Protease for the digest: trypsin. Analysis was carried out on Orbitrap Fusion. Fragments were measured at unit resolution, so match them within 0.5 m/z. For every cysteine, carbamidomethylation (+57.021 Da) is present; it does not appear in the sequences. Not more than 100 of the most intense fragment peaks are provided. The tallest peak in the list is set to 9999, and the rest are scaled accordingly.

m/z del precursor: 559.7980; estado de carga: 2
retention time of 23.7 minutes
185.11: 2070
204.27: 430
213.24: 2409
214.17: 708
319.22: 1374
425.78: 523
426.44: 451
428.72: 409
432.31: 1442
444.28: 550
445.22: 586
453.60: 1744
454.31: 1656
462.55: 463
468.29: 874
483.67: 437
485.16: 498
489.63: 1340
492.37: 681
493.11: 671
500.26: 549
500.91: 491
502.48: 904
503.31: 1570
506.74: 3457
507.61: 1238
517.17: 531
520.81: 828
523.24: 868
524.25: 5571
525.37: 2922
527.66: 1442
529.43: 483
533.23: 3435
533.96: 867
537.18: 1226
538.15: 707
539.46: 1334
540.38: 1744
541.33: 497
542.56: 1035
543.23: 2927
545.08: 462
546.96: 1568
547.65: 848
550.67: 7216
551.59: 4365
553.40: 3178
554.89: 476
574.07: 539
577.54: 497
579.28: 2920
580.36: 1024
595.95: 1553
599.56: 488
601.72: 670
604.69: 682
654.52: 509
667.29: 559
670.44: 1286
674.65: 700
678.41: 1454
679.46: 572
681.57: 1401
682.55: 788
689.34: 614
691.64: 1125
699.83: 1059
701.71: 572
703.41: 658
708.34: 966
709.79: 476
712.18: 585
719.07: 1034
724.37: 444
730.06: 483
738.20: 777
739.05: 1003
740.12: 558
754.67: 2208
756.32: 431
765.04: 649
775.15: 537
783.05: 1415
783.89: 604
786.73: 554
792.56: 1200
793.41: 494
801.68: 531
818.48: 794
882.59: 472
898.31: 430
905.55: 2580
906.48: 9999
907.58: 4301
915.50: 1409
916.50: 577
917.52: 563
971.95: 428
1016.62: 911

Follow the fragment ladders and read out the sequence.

The neutral mass calculated from the precursor m/z 559.7980 and charge 2+ is 1117.581 Da.

y series read C-terminus first; origin at water plus a proton (19.018):
y2 204.27: +185.25 = maybe A + N, or G + K/Q; order not shown
y3 319.22: +114.95 = D
y4 432.31: +113.09 = L/I
y5 579.28: +146.97 = tentatively F, or M(+15.99)
y6 678.41: +99.13 = V
y7 792.56: +114.15 = N
y8 906.48: +113.92 = N
The gap from the last y ion to the whole peptide (MH+) is 212.11, which corresponds to maybe D + P, or L/I + V; order not shown

b ladder from the N-terminus, baseline proton = 1.007:
b2 213.24: +212.23 = maybe D + P, or L/I + V; order not shown
b? 540.38: +327.14 = a gap that this step does not resolve
b? 915.50: +375.12 = a gap that this step does not resolve
Subtract the last b ion from the whole peptide (MH+, less water): 185.08 = maybe A + N, or G + K/Q; order not shown

That gives [gap 212.23]NNV[gap 146.97]LD[gap 185.25]; these steps do not settle the rest. Mass does not tell L from I, so L stands for either.

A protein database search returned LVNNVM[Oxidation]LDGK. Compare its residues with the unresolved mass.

212.23 = LV (calculated 212.152)
146.97 = M[Oxidation] (calculated 147.035)
185.25 = GK (calculated 185.116)
Calculated mass 1117.580 Da; observed 1117.581 Da.

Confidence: 99%
Peak identities: 204.27 is y(2) | 213.24 is b(2) | 319.22 is y(3) | 432.31 is y(4) | 503.31 is y(9) 2+ | 540.38 is b(5) | 541.33 is b(5) 13C | 550.67 is precursor-H2O 2+ | 579.28 is y(5) | 580.36 is y(5) 13C | 670.44 is b(6)-NH3 | 678.41 is y(6) | 679.46 is y(6) 13C | 792.56 is y(7) | 793.41 is y(7) 13C | 906.48 is y(8) | 907.58 is y(8) 13C | 915.50 is b(8) | 916.50 is b(8) 13C